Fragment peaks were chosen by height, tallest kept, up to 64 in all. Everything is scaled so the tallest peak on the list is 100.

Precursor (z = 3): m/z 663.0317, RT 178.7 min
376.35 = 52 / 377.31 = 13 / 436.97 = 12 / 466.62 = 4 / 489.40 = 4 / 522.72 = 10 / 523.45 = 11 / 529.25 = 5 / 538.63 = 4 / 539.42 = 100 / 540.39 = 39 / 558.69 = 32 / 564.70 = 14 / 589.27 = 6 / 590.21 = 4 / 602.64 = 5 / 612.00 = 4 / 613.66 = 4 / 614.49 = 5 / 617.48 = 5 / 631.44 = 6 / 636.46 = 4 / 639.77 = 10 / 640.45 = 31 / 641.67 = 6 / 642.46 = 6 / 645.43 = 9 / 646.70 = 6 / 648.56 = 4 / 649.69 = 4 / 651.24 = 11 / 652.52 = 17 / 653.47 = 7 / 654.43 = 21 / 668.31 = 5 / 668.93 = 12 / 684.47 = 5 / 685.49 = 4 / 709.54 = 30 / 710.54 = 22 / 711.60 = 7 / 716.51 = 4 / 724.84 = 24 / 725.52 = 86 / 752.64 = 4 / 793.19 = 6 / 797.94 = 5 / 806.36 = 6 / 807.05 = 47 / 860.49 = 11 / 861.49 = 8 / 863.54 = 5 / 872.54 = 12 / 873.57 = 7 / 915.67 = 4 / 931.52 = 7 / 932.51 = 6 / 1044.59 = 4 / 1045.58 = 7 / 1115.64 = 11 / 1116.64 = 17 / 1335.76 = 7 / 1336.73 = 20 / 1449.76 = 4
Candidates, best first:
  LMNETTAVALAYGIYK[TMT6plex], probability 99%
Modified residues: a TMT 6/10/11-plex tag on K16
Formula: C88[13C]4H148N19[15N]O26S
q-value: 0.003
Fragment ions:
376.35 = 52 y1 / 377.31 = 13 y1 isotope / 436.97 = 12 y5^2+ / 466.62 = 4 n/a / 489.40 = 4 n/a / 522.72 = 10 b10^2+ / 523.45 = 11 n/a / 529.25 = 5 n/a / 538.63 = 4 n/a / 539.42 = 100 y2 / 540.39 = 39 y2 isotope / 558.69 = 32 b11^2+ / 564.70 = 14 y8^2+ / 589.27 = 6 b5 / 590.21 = 4 n/a / 602.64 = 5 n/a / 612.00 = 4 n/a / 613.66 = 4 n/a / 614.49 = 5 n/a / 617.48 = 5 n/a / 631.44 = 6 n/a / 636.46 = 4 n/a / 639.77 = 10 b12^2+ / 640.45 = 31 n/a / 641.67 = 6 n/a / 642.46 = 6 n/a / 645.43 = 9 n/a / 646.70 = 6 n/a / 648.56 = 4 n/a / 649.69 = 4 y10^2+ / 651.24 = 11 n/a / 652.52 = 17 y3 / 653.47 = 7 y3 isotope / 654.43 = 21 n/a / 668.31 = 5 b13^2+ / 668.93 = 12 n/a / 684.47 = 5 n/a / 685.49 = 4 n/a / 709.54 = 30 y4 / 710.54 = 22 n/a / 711.60 = 7 n/a / 716.51 = 4 n/a / 724.84 = 24 b14^2+ / 725.52 = 86 n/a / 752.64 = 4 n/a / 793.19 = 6 n/a / 797.94 = 5 n/a / 806.36 = 6 n/a / 807.05 = 47 n/a / 860.49 = 11 b8 / 861.49 = 8 b8 isotope / 863.54 = 5 n/a / 872.54 = 12 y5 / 873.57 = 7 y5 isotope / 915.67 = 4 n/a / 931.52 = 7 b9 / 932.51 = 6 n/a / 1044.59 = 4 b10 / 1045.58 = 7 n/a / 1115.64 = 11 b11 / 1116.64 = 17 n/a / 1335.76 = 7 b13 / 1336.73 = 20 n/a / 1449.76 = 4 n/a

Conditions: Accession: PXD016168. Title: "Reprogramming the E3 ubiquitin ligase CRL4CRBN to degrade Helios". The sample material stems from Homo sapiens. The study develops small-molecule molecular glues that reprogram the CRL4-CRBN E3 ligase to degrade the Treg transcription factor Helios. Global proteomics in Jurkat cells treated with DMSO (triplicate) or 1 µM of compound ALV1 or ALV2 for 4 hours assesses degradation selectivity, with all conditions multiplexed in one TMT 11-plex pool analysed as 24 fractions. Experimental condition: run type: fraction series; strain: Jurkat; material: cells; health: T-cell acute lymphoblastic leukemia cell line; time: 4 hours; tmt channels: vehicle (DMSO) x3, ALV1 1 µM, ALV2 1 µM; fraction: 16. Digestion protease: trypsin. Fragmentation: CID; instrument: Orbitrap Fusion Lumos. Fragment m/z values are accurate only to about 0.5.